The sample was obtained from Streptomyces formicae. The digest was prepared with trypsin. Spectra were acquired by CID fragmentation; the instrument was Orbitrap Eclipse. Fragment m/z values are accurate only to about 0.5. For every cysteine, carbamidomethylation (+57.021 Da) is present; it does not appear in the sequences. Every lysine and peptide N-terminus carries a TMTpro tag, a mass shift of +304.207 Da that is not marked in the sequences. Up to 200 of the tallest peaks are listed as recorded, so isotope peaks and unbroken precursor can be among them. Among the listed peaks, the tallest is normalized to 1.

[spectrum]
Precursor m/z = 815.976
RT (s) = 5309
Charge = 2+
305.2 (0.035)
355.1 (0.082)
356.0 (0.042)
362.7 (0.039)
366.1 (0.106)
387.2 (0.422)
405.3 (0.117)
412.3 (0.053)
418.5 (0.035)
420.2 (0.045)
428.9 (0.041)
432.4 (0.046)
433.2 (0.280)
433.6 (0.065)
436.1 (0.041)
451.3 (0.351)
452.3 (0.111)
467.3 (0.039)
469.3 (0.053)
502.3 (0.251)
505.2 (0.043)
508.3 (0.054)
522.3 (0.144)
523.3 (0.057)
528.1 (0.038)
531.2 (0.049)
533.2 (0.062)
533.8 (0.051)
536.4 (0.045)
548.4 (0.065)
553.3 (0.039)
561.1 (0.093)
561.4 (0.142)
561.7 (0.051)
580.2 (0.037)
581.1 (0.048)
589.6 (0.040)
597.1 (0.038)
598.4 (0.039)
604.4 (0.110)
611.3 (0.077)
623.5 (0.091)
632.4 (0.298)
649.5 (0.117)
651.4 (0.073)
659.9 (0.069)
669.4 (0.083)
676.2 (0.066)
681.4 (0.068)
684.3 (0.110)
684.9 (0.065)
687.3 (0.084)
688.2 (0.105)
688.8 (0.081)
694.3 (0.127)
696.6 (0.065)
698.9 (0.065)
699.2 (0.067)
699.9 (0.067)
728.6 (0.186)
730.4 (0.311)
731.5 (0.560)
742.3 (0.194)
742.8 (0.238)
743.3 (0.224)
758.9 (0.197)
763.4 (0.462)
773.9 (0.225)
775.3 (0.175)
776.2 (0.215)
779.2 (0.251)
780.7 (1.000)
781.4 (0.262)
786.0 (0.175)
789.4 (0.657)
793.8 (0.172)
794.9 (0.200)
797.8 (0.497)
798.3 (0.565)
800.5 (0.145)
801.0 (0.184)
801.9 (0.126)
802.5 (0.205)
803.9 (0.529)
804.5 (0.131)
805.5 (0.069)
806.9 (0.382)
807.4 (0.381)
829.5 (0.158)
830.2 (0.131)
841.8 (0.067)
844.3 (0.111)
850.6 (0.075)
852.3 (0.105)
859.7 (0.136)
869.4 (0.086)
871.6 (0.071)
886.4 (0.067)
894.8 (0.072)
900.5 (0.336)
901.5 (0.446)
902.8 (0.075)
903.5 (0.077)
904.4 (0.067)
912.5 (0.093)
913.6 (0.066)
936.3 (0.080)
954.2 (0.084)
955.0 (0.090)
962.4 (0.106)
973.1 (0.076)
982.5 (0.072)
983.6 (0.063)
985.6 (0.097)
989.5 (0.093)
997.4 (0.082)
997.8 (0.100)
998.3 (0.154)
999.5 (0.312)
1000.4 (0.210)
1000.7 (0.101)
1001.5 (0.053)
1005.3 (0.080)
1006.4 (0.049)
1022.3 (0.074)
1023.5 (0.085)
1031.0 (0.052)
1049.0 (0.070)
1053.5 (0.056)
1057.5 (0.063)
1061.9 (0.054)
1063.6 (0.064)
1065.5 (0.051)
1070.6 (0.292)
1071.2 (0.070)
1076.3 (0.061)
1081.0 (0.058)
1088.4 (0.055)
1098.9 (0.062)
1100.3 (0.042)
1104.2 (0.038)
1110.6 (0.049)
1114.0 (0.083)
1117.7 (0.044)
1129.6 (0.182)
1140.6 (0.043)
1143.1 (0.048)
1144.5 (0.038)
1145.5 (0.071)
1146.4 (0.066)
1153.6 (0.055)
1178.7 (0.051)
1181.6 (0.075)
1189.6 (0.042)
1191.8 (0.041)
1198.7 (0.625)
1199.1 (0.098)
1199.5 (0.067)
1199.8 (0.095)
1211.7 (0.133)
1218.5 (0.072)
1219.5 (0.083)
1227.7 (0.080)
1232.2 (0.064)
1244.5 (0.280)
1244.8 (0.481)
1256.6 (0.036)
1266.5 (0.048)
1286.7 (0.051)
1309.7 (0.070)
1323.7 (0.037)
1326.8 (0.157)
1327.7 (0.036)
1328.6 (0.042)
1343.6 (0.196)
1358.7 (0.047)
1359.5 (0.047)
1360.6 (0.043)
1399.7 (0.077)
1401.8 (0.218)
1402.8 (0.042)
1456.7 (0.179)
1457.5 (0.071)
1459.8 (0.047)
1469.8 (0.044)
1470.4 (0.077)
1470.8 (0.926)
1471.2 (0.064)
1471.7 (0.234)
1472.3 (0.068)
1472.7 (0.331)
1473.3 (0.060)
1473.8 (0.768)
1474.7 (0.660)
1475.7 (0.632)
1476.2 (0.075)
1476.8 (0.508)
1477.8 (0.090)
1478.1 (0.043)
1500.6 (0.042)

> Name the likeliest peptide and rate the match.
QQAVAVVEDVLR
Match confidence: 99%
Alternative assignments: -

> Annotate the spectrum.
387.2 [y(3)], 502.3 [y(4)], 730.4 [y(6)], 829.5 [y(7)], 900.5 [y(8)], 999.5 [y(9)], 1070.6 [y(10)], 1198.7 [y(11)], 433.2 [b(1)], 561.4 [b(2)], 632.4 [b(3)], 731.5 [b(4)], 802.5 [b(5)], 901.5 [b(6)], 1129.6 [b(8)], 1181.6 [y(11)-NH3], 1227.7 [b(9)-NH3], 1326.8 [b(10)-NH3], 405.3 [a(1)], 533.2 [a(2)], 604.4 [a(3)], 806.9 [precursor-H2O++], 1000.4 [y(9) M+1], 1327.7 [b(10)-NH3 M+1]

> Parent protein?
Transcriptional regulator, TetR family (KY5_2082, A0A291Q5M4), residues 134 to 145.

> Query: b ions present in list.
b1, b2, b3, b4, b5, b6 and b8.